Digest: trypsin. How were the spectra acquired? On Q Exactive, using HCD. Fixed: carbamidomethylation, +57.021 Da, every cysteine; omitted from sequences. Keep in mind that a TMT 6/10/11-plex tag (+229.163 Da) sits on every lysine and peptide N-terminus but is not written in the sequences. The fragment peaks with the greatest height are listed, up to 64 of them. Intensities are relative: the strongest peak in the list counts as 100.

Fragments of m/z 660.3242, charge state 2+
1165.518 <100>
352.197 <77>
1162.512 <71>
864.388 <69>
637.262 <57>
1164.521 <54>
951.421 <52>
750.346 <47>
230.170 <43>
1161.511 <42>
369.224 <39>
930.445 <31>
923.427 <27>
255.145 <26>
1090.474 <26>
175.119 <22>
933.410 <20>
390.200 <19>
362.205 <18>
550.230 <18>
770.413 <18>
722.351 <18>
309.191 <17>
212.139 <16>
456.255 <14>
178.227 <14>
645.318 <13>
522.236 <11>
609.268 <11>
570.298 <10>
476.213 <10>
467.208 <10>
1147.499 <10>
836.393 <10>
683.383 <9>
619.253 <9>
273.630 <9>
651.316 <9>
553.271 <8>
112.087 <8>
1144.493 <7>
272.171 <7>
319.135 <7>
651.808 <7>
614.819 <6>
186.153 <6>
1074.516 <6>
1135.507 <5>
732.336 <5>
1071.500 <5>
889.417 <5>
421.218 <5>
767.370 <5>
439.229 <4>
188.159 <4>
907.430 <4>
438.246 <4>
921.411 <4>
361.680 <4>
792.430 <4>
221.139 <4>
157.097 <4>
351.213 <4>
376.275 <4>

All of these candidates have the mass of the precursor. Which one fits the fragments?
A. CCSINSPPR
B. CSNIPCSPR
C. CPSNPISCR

Final answer: A, CCSINSPPR. Matched b and y ions by option: 14 for A, 4 for B and 3 for C.

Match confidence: secure
Peak labels: 112.087 (imm. R-NH3), 175.119 (y1), 230.170 (intact tag), 255.145 (y2-NH3), 272.171 (y2), 351.213 (y3-H2O), 352.197 (y3-NH3), 362.205 (a1), 369.224 (y3), 390.200 (b1), 438.246 (y4-H2O), 439.229 (y4-NH3), 456.255 (y4), 522.236 (a2), 550.230 (b2), 553.271 (y5-NH3), 570.298 (y5), 609.268 (a3), 619.253 (b3-H2O), 637.262 (b3), 651.316 (prec-H2O²⁺), 651.808 (prec-NH3²⁺), 683.383 (y6), 722.351 (a4), 732.336 (b4-H2O), 750.346 (b4), 770.413 (y7), 836.393 (a5), 864.388 (b5), 923.427 (a6), 930.445 (y8), 933.410 (b6-H2O), 951.421 (b6)